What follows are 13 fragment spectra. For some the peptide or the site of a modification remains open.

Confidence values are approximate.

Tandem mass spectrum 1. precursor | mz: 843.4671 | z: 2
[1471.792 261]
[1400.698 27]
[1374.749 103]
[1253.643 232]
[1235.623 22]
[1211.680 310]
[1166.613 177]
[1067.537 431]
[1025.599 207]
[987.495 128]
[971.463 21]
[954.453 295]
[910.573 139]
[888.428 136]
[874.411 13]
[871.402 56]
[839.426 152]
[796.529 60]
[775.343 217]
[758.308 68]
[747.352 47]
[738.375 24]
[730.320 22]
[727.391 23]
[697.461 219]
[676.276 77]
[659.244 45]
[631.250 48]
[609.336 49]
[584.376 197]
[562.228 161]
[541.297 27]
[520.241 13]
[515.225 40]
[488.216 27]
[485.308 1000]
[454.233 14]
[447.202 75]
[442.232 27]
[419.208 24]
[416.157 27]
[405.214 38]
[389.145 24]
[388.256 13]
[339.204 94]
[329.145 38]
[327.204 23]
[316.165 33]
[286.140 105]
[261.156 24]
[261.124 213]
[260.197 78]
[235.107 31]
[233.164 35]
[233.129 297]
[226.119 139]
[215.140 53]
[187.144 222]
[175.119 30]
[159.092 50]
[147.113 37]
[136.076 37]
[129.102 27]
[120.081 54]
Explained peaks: 147.113 -> y1, 260.197 -> y2, 388.256 -> y3, 485.308 -> y4, 584.376 -> y5, 697.461 -> y6, 796.529 -> y7, 910.573 -> y8, 1025.599 -> y9, 1211.680 -> y10, 1374.749 -> y11, 1471.792 -> y12, 215.140 -> b2, 129.102 -> y1-H2O, 971.463 -> b8-H2O, 187.144 -> a2, 226.119 -> internal PQ, 233.129 -> internal PY-CO, 261.124 -> internal PY, 327.204 -> internal NVI, 329.145 -> internal N[Deamidated]NV, 339.204 -> internal PQI, 416.157 -> internal WN[Deamidated]N, 442.232 -> internal N[Deamidated]NVI, 447.202 -> internal PYW, 515.225 -> internal WN[Deamidated]NV, 562.228 -> internal PYWN[Deamidated], 676.276 -> internal PYWN[Deamidated]N, 775.343 -> internal PYWN[Deamidated]NV, 136.076 -> Y immonium, 159.092 -> W immonium
Candidates:
* TLPYWN[Deamidated]NVIVPQIK: almost certain, 98%
Calculated mass: 1684.9188 Da
Explained intensity: 64%
Protein match: Phosphoglycerate mutase (LOC113503204, A0A7E5WJC3)
Residues the ladder does not order: T1-L2

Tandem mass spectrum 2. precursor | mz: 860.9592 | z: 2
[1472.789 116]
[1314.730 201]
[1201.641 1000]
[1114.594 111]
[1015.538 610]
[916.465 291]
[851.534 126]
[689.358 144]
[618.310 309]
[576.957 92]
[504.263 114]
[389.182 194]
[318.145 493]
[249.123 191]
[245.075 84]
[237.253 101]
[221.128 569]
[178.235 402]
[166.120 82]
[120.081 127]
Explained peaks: 504.263 -> y4, 618.310 -> y5, 689.358 -> y6, 916.465 -> y8, 1015.538 -> y9, 1114.594 -> y10, 1201.641 -> y11, 1314.730 -> y12, 1472.789 -> y14, 249.123 -> b2, 318.145 -> b3-H2O, 389.182 -> b4-H2O, 221.128 -> a2, 245.075 -> internal N[Deamidated]E, 120.081 -> F immonium
Candidates:
* TFSALSVVNLANN[Deamidated]EIK: more likely than not, 80%
* TFSALSVVNLAN[Deamidated]NEIK: less likely, 10%
Protein match: Protein artichoke (LOC113496318, A0A7E5VSG8)

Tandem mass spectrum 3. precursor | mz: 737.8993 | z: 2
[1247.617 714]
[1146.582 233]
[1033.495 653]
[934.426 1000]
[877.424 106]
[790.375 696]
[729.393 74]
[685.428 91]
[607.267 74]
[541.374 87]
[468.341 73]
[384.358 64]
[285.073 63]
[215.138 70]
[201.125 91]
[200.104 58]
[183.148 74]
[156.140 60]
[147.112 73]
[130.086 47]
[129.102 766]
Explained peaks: 147.112 -> y1, 790.375 -> y6, 934.426 -> y8, 1033.495 -> y9, 1146.582 -> y10, 1247.617 -> y11, 541.374 -> b5, 685.428 -> b7, 129.102 -> y1-H2O, 130.086 -> y1-NH3, 729.393 -> precursor-NH3(2+), 200.104 -> internal AQ, 201.125 -> internal VT, 215.138 -> internal TI
Candidates:
* KVTIVGSPEAQW[Dioxidation]K: highly likely, 85%
Calculated mass: 1473.7827 Da
Explained intensity: 90%
Residues the ladder does not order: K1-V2, G6-S7, P8-W12

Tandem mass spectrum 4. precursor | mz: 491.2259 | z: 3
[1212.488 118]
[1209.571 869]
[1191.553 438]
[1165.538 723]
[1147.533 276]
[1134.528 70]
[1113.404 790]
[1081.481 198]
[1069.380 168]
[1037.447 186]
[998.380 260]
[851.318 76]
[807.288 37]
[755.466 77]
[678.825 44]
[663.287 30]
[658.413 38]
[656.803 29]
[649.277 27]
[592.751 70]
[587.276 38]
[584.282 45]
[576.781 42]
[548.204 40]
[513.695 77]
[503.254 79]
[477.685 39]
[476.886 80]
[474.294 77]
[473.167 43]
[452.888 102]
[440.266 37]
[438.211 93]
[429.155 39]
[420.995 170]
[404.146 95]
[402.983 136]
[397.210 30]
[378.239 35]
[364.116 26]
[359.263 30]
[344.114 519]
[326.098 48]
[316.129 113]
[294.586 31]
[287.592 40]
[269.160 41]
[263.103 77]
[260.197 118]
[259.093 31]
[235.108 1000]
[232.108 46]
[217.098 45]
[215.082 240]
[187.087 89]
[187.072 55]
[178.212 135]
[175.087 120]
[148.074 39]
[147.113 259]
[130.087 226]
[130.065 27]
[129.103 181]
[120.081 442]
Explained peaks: 147.113 -> y1, 260.197 -> y2, 359.263 -> y3, 474.294 -> y4, 658.413 -> y6, 755.466 -> y7, 378.239 -> y7(2+), 576.781 -> y10(2+), 1209.571 -> y11, 678.825 -> y12(2+), 452.888 -> y12(3+), 263.103 -> b2, 998.380 -> b9, 1113.404 -> b10, 1212.488 -> b11, 129.103 -> y1-H2O, 130.087 -> y1-NH3, 1134.528 -> y10-H2O, 1191.553 -> y11-H2O, 235.108 -> a2, 397.210 -> internal PALD, 120.081 -> F immonium
Candidates:
* DFGEETPALDVLK plus a calcium ion in place of two protons (+37.947 Da), site not determined: highly likely, 90%

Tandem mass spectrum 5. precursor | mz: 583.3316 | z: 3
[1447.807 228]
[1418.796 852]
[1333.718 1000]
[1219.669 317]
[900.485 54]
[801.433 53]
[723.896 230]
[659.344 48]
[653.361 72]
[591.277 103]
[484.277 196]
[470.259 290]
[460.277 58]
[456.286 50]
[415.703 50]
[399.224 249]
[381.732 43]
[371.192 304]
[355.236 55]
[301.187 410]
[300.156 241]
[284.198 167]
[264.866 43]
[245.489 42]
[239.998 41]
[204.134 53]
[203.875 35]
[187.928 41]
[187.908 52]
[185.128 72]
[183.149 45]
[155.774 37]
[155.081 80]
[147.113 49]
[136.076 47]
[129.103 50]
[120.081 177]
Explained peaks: 147.113 -> y1, 204.134 -> y2, 301.187 -> y3, 460.277 -> b8(2+), 1219.669 -> b10, 1333.718 -> b11, 723.896 -> b12(2+), 129.103 -> y1-H2O
Candidates:
* RRPPTPLTWNNLPGK at M+1: highly likely, 90%
Calculated mass: 1745.9689 Da
Explained intensity: 36%
Protein match: SUMO-activating enzyme subunit (LOC113497701, A0A7E5VY37)
Residues the ladder does not order: R1-T8, W9-N10

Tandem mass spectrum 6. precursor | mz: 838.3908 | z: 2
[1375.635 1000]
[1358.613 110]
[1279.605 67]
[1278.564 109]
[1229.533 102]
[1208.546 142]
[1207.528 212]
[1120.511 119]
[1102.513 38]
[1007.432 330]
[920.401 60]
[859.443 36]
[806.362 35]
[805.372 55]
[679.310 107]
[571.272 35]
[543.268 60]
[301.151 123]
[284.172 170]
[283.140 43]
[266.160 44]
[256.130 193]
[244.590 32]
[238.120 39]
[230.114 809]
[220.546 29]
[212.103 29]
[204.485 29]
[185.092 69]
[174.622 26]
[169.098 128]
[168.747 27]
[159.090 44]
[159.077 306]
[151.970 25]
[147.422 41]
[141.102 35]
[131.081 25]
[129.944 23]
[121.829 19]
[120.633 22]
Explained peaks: 284.172 -> y2, 543.268 -> y4, 805.372 -> y6, 920.401 -> y7, 1007.432 -> y8, 1120.511 -> y9, 1207.528 -> y10, 1278.564 -> y11, 1375.635 -> y12, 159.077 -> b2, 230.114 -> b3, 301.151 -> b4, 266.160 -> y2-H2O, 1102.513 -> y9-H2O, 1358.613 -> y12-NH3, 679.310 -> y12-H2O(2+), 212.103 -> b3-H2O, 283.140 -> b4-H2O, 131.081 -> a2, 141.102 -> internal AP-CO, 169.098 -> internal AP, 238.120 -> internal PAS-H2O, 256.130 -> internal PAS, 571.272 -> internal PASLSD
Candidates:
* SAAAPASLSDFDMQHK: almost certain, 99%
Calculated mass: 1674.7672 Da
Explained intensity: 84%
Protein match: Isocitrate dehydrogenase [NAD] subunit gamma, mitochondrial-like (LOC113502727, A0A7E5WHI0)
Specificity: one end was not made by the enzyme
Residues the ladder does not order: S1-A2, F11-D12, M13-Q14, H15-K16

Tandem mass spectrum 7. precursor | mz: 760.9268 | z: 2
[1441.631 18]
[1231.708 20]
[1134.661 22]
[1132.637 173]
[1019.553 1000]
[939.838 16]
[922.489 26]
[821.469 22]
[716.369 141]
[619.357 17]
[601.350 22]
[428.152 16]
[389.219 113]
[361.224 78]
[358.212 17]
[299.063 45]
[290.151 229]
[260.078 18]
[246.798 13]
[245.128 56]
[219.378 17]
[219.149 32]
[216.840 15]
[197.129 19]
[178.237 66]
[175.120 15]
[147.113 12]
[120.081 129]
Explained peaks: 1019.553 -> y9, 1132.637 -> y10, 1231.708 -> y11, 290.151 -> b3, 389.219 -> b4, 361.224 -> a4, 601.350 -> internal PTFVR, 716.369 -> internal PTFVRN[Deamidated], 120.081 -> F immonium
Candidates:
* AAFVLPTFVRN[Deamidated]TLA: more likely than not, 80%

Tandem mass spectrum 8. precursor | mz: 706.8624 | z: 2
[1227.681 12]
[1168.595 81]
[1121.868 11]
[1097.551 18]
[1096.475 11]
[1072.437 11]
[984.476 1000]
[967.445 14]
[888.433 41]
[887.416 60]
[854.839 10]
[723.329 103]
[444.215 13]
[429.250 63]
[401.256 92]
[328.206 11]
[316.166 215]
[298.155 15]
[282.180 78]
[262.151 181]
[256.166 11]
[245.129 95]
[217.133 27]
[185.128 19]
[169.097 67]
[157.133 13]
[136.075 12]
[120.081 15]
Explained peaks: 262.151 -> y2, 887.416 -> y8, 444.215 -> y8(2+), 984.476 -> y9, 1097.551 -> y10, 1168.595 -> y11, 245.129 -> b2, 316.166 -> b3, 429.250 -> b4, 967.445 -> y9-NH3, 298.155 -> b3-H2O, 217.133 -> a2, 401.256 -> a4, 157.133 -> internal AL-CO, 169.097 -> internal PA, 185.128 -> internal AL, 282.180 -> internal PAL, 120.081 -> F immonium
Candidates:
* FPALPPENIGN[Deamidated]SR: more likely than not, 80%
* FPALPPEN[Deamidated]IGNSR: less likely, 5%
Protein match: Fatty acid synthase (LOC113498344, A0A7E5W0P0)

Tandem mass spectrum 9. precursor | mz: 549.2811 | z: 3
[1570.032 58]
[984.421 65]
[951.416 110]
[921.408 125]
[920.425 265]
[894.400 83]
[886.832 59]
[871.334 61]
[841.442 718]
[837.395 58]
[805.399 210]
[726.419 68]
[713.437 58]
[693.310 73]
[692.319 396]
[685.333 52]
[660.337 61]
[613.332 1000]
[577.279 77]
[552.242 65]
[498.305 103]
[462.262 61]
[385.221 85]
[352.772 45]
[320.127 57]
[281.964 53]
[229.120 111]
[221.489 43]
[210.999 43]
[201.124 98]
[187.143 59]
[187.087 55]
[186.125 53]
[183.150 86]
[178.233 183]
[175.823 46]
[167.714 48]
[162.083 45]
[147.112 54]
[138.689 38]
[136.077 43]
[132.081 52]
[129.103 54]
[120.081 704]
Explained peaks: 147.112 -> y1, 462.262 -> y4, 577.279 -> y5, 692.319 -> y6, 805.399 -> y7, 920.425 -> y8, 385.221 -> b3, 498.305 -> b4, 613.332 -> b5, 726.419 -> b6, 841.442 -> b7, 129.103 -> y1-H2O, 201.124 -> internal EV-CO, 229.120 -> internal EV
Candidates:
* REVLDIDIDDSVEK: almost certain, 99%
Calculated mass: 1644.8206 Da
Explained intensity: 56%
Specificity: one end was not made by the enzyme
Residues the ladder does not order: R1-V3, S11-E13

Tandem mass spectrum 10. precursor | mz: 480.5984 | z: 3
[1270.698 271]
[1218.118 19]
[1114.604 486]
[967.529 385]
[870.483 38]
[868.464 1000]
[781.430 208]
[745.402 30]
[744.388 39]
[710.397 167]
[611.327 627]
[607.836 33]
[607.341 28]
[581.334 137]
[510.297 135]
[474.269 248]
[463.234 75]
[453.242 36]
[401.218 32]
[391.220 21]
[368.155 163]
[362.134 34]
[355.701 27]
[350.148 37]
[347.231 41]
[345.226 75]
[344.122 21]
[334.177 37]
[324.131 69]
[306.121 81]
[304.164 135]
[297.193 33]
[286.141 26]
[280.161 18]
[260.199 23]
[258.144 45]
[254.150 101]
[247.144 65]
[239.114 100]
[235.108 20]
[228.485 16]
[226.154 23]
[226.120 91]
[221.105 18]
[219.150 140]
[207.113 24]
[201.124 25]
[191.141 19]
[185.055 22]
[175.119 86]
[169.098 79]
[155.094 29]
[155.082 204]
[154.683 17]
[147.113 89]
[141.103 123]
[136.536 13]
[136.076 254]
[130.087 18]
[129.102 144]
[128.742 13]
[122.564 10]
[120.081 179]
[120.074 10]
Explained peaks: 175.119 -> y1, 345.226 -> y3, 474.269 -> y4, 611.327 -> y5, 710.397 -> y6, 355.701 -> y6(2+), 781.430 -> y7, 391.220 -> y7(2+), 868.464 -> y8, 967.529 -> y9, 1114.604 -> y10, 607.341 -> y11(2+), 1270.698 -> y12, 169.098 -> b2, 226.120 -> b3, 141.103 -> a2, 155.082 -> internal PG, 219.150 -> internal VF-CO, 247.144 -> internal VF, 254.150 -> internal PGV, 258.144 -> internal VSA, 304.164 -> internal GVF, 334.177 -> internal FVS, 401.218 -> internal PGVF, 120.081 -> F immonium
Candidates:
* APGVFVSAVHEVAR at M+1: almost certain, 99%
Calculated mass: 1437.7728 Da
Explained intensity: 71%
Protein match: RB1-inducible coiled-coil protein 1 isoform X1 (LOC113501058, A0A7E5WB03)
Residues the ladder does not order: A1-P2, V12-A13

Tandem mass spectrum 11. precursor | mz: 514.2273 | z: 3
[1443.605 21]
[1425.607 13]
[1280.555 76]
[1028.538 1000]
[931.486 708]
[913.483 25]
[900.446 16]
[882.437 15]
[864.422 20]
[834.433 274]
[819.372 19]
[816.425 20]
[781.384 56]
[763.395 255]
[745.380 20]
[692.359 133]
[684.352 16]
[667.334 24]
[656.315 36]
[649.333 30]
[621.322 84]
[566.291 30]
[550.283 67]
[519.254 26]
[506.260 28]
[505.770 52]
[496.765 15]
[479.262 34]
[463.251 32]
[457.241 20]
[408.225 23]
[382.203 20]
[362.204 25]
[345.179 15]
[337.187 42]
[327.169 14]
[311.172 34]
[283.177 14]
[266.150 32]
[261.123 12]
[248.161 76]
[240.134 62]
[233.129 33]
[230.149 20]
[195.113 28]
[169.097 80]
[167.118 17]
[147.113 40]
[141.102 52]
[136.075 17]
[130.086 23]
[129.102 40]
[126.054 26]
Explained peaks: 519.254 -> y4, 656.315 -> y5, 819.372 -> y6, 1280.555 -> y11, 1443.605 -> y12, 261.123 -> b2, 1425.607 -> y12-H2O, 233.129 -> a2, 136.075 -> Y immonium
Candidates:
* PYSGSETYHTNER: more likely than not, 70%

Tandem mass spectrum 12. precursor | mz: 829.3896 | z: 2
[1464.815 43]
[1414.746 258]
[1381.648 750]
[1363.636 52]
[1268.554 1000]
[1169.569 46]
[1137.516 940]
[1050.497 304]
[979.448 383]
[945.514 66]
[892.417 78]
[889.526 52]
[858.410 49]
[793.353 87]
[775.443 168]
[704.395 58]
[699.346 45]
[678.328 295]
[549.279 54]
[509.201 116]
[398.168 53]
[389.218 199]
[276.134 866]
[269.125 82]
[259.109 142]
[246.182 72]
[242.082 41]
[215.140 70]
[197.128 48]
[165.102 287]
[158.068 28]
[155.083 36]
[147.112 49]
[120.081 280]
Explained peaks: 549.279 -> y4, 793.353 -> y6, 892.417 -> y7, 1050.497 -> y9, 1137.516 -> y10, 1268.554 -> y11, 1381.648 -> y12, 276.134 -> b2, 389.218 -> b3, 678.328 -> b6, 979.448 -> b9, 1363.636 -> y12-H2O, 259.109 -> b2-NH3, 197.128 -> internal LT-H2O, 215.140 -> internal LT, 120.081 -> F immonium
Candidates:
* FQIMSASVDELTC[Carbamidomethyl]R at M+1: almost certain, 99%
Calculated mass: 1655.7647 Da
Explained intensity: 78%
Residues the ladder does not order: F1-Q2, L11-R14

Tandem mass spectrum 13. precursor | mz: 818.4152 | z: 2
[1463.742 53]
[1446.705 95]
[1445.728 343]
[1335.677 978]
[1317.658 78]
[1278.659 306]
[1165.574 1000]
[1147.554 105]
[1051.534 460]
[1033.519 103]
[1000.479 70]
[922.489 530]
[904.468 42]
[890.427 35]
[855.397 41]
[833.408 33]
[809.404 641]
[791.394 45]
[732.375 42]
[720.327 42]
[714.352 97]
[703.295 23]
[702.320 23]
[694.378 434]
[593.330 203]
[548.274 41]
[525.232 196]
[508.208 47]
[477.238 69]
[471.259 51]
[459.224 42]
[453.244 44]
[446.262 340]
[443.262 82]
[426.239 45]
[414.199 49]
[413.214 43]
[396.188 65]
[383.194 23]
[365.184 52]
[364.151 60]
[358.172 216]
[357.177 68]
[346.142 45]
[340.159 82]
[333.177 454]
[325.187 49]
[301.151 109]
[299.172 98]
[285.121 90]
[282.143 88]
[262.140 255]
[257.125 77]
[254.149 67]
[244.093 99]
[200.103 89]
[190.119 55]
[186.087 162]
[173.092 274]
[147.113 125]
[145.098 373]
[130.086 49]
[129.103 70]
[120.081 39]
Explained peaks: 147.113 -> y1, 262.140 -> y2, 333.177 -> y3, 446.262 -> y4, 593.330 -> y5, 694.378 -> y6, 809.404 -> y7, 922.489 -> y8, 1051.534 -> y9, 1165.574 -> y10, 1278.659 -> y11, 1335.677 -> y12, 1463.742 -> y13, 732.375 -> y13(2+), 173.092 -> b2, 301.151 -> b3, 358.172 -> b4, 471.259 -> b5, 129.103 -> y1-H2O, 130.086 -> y1-NH3, 791.394 -> y7-H2O, 1033.519 -> y9-H2O, 1147.554 -> y10-H2O, 1445.728 -> y13-H2O, 1446.705 -> y13-NH3, 340.159 -> b4-H2O, 453.244 -> b5-H2O, 145.098 -> a2, 443.262 -> a5, 186.087 -> internal QG, 200.103 -> internal AQ, 244.093 -> internal NE, 257.125 -> internal AQG, 299.172 -> internal QGL, 346.142 -> internal N[Deamidated]TF-H2O, 357.177 -> internal LNE, 364.151 -> internal N[Deamidated]TF, 413.214 -> internal QGLN, 414.199 -> internal GLNE, 477.238 -> internal LN[Deamidated]TF, 120.081 -> F immonium
Candidates:
* TAQGLNELN[Deamidated]TFLADK: almost certain, 99%
Calculated mass: 1634.8152 Da
Explained intensity: 87%
Protein match: Elongation factor 1-beta' (LOC113507643, A0A7E5WZM8)
Residues the ladder does not order: T1-A2

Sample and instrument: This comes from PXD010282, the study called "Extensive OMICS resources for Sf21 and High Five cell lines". The study covers Spodoptera frugiperda and Trichoplusia ni. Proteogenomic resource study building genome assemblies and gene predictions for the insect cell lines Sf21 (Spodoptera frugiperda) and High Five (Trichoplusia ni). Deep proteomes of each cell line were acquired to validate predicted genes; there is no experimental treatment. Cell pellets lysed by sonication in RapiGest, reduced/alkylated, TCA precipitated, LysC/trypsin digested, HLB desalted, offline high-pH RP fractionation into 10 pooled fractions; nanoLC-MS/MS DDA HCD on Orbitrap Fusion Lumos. The protease used was trypsin. Fragments with a clear isotope pattern were recalculated as singly charged ions.